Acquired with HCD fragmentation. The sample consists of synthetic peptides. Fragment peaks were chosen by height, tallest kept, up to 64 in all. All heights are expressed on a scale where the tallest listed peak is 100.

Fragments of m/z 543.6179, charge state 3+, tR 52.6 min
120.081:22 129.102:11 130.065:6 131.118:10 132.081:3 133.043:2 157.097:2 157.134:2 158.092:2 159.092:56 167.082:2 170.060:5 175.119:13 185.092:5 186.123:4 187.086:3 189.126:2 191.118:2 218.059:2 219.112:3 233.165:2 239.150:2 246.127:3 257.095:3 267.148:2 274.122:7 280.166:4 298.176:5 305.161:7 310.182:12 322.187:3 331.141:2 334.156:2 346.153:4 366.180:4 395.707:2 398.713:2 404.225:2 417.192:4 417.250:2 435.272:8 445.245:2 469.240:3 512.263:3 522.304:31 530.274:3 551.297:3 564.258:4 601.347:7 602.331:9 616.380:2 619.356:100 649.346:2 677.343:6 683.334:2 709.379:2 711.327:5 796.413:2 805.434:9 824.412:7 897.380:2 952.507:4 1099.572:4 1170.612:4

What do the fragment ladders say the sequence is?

The precursor is at m/z 543.6179, its charge is 3+, and its neutral mass is 1627.832 Da.

Start at 19.018 (water plus a proton) and follow the y series from the C-terminus:
y1 175.119: +156.101 = R
y2 322.187: +147.068 = F
y3 435.272: +113.085 = L/I
y4 522.304: +87.032 = S
y5 619.356: +97.052 = P
y6 805.434: +186.078 = W
y7 952.507: +147.073 = F
y8 1099.572: +147.065 = F
y9 1170.612: +71.040 = A
How far from the last y ion to MH+? 458.23 = residues left unassigned

b series, read from the N-terminus, beginning at a proton (1.007):
b2 274.122: +273.115 = a gap (could be C(+57.02) + L/I, or S + W, in either order)
b3 331.141: +57.019 = G
b5 530.274: +199.133 = a gap (could be A + K, in either order)
b6 677.343: +147.069 = F
b7 824.412: +147.069 = F

Given the precursor mass, the b ion at 331.141 and the y ion at 1170.612 break bonds that are 128.09 apart: K

From these steps alone: <273.115>GKAFFWPSLFR. I and L are not distinguished.

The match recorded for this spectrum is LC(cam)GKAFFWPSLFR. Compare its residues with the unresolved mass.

273.115 = LC(cam) (calculated 273.115)
The peptide's calculated mass is 1627.833 Da.

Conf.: high, 99%
Ions assigned:
619.36  y5
159.09  imm. W
522.30  y4
120.08  imm. F
175.12  y1
310.18  y5^2
805.43  y6
602.33  y5-NH3
435.27  y3
824.41  b7
274.12  b2
601.35  y5-H2O
305.16  y2-NH3
677.34  b6
298.18  internal-PSL
185.09  internal-PS
280.17  internal-PSL-H2O
1170.61  y9
952.51  y7
346.15  internal-C(cam)GK
1099.57  y8
186.12  internal-GK
417.19  internal-C(cam)GKA
366.18  internal-AFF
322.19  y2
246.13  a2
512.26  b5-H2O
219.11  internal-AF
530.27  b5
133.04  imm. C(cam)
167.08  internal-PS-H2O
649.35  a6
157.10  internal-PS-CO
158.09  y1-NH3
334.16  internal-FW
191.12  internal-AF-CO
331.14  b3
796.41  a7
445.25  internal-PSLF
218.06  internal-C(cam)G